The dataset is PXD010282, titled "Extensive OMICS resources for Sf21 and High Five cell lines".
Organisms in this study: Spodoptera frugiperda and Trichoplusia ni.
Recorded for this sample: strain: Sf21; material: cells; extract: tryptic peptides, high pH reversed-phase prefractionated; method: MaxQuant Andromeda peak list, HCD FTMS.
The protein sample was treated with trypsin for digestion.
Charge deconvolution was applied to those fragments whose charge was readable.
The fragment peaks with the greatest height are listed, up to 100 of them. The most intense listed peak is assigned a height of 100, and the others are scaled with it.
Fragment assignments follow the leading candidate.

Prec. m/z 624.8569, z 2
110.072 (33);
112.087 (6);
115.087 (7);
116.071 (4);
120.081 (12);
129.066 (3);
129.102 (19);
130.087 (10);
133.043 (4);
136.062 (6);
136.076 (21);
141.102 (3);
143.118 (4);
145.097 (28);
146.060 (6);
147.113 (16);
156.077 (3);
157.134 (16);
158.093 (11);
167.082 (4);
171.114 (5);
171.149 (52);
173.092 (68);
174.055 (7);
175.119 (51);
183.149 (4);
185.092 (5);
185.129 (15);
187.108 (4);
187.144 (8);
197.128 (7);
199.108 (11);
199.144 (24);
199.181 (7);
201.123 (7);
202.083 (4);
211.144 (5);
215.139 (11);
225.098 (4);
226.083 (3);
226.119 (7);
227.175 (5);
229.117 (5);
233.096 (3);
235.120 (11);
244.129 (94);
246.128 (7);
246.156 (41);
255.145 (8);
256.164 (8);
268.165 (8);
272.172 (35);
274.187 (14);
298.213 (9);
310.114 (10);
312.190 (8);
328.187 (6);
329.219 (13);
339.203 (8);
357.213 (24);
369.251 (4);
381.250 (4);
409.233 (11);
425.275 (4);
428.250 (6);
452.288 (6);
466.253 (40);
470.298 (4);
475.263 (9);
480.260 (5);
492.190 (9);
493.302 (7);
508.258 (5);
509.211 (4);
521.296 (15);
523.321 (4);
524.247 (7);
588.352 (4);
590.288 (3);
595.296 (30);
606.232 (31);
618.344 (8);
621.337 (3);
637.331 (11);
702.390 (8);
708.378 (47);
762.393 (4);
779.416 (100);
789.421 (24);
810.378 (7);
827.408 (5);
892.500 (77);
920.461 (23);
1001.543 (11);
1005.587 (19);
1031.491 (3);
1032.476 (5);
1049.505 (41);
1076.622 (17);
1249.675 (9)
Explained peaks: 110.072 -> imm H | 112.087 -> imm R-NH3 | 145.097 -> a2 | 157.134 -> internal AL-CO | 158.093 -> y1-NH3 | 173.092 -> b2 | 175.119 -> y1 | 185.129 -> internal AL | 199.181 -> internal LL-CO | 226.119 -> b3-H2O | 227.175 -> internal LL | 235.120 -> internal HP | 244.129 -> b3 | 255.145 -> y2-NH3 | 256.164 -> internal AAL | 272.172 -> y2 | 298.213 -> internal ALL | 329.219 -> a4 | 339.203 -> b4-H2O | 357.213 -> b4 | 369.251 -> internal AALL | 409.233 -> y3 | 452.288 -> b5-H2O | 466.253 -> y4 | 470.298 -> b5 | 523.321 -> b6-H2O | 595.296 -> y5 | 708.378 -> y6 | 762.393 -> y7-NH3 | 779.416 -> y7 | 892.500 -> y8 | 1005.587 -> y9 | 1076.622 -> y10
Likeliest peptide: TAALLALEGHPR
Conf.: firm, 99%
Alternatives: n/a
Modified residues: none | Elemental formula: C55H93N17O16 | Precursor error: +0.5 ppm | Explained intensity: 56% | Source protein: Uncharacterized protein LOC118269049 isoform X1 (LOC118269049, A0A9R0EKA5) | Organism: Spodoptera frugiperda | Observed mass: 1247.699 Da